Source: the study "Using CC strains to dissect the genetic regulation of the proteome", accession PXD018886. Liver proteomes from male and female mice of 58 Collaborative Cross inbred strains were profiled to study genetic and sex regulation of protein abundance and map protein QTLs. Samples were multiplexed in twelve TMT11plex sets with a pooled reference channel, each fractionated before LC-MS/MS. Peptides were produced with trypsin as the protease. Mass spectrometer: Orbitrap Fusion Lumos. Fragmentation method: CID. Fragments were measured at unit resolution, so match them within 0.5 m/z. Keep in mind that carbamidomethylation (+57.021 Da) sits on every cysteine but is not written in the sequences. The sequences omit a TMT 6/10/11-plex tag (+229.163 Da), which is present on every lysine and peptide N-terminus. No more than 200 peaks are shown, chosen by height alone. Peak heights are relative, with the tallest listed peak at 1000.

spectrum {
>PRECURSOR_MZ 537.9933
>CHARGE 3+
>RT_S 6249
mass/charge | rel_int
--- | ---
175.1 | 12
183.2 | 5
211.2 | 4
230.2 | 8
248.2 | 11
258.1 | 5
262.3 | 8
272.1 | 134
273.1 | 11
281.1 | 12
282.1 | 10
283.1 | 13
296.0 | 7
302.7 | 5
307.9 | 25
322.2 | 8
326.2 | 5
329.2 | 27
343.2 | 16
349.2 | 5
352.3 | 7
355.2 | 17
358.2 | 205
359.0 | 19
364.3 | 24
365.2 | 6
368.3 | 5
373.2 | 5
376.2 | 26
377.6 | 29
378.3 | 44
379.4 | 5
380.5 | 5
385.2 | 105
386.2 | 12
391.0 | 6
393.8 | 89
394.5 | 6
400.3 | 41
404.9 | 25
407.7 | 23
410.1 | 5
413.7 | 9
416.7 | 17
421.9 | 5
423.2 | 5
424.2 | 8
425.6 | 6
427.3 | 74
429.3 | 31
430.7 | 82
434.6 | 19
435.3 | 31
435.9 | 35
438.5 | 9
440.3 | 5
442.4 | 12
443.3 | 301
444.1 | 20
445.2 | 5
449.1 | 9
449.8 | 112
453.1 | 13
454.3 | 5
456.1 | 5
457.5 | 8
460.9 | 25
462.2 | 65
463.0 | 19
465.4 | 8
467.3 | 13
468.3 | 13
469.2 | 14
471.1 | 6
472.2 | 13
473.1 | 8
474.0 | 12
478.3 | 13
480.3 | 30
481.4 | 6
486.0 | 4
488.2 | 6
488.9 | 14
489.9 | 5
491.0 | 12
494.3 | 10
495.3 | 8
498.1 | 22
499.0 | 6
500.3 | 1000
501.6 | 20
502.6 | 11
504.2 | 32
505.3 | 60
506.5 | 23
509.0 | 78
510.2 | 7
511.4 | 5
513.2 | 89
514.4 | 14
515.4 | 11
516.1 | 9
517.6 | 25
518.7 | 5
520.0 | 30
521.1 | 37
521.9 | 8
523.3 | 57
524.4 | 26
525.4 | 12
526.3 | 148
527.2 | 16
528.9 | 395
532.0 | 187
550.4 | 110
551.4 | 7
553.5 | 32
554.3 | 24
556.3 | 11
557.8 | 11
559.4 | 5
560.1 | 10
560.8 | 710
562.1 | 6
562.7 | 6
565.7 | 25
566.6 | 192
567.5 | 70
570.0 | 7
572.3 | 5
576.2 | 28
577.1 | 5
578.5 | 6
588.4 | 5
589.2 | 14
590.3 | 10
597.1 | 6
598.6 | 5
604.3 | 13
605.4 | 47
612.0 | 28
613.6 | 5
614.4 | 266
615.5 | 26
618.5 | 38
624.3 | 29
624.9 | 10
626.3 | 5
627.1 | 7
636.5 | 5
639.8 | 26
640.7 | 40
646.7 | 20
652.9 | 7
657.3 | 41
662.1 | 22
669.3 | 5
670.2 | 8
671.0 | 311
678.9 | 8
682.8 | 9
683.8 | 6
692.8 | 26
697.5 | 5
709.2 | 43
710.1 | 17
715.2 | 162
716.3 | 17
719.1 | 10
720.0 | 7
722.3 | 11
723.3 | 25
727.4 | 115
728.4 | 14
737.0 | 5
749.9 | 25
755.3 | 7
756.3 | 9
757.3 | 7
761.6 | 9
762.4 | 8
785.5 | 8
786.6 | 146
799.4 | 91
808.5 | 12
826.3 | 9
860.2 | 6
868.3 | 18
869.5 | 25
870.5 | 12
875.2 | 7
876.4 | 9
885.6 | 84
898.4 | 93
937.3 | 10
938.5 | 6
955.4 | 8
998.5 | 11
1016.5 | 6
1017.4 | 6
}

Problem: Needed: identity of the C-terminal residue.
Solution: R (arginine).

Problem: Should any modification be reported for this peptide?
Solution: No, there is none to report.

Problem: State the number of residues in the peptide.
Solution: Residue count: 12.

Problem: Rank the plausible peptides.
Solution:
1) VTVQEVLTQLPR | 0.99

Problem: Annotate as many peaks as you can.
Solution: 272.1 is y2, 329.2 is b1, 364.3 is y6^2+, 385.2 is y3, 386.2 is y3 M+1, 393.8 is b5^2+, 443.3 is b6^2+, 500.3 is b7^2+, 513.2 is y4, 514.4 is y4 M+1, 532.0 is p-H2O^3+, 550.4 is b8^2+, 614.4 is y5, 615.5 is y5 M+1, 657.3 is b4, 671.0 is b10^2+, 727.4 is y6, 728.4 is y6 M+1, 786.6 is b5, 885.6 is b6

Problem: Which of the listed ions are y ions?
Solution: y2, y3, y4, y5 and y6.

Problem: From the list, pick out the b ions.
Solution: b1, b4, b5, b6, b7, b8 and b10.

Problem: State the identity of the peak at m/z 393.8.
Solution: At m/z 393.8: b5^2+, corresponding to the first 5 residues (VTVQE), charge 2+.